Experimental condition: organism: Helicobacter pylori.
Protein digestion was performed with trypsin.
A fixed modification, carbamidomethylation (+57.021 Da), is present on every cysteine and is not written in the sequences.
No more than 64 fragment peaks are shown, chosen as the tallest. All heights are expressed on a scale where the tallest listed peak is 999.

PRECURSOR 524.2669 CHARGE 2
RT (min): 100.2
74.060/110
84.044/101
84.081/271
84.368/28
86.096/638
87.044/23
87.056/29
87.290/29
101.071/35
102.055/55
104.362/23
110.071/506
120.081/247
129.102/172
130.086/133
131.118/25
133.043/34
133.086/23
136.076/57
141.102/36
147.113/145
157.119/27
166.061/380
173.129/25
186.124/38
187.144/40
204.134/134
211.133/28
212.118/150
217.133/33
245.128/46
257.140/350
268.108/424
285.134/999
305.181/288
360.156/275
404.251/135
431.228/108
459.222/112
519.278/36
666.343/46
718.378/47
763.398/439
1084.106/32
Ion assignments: none made
Putative peptide: unidentified
Measured neutral mass: 1046.519 Da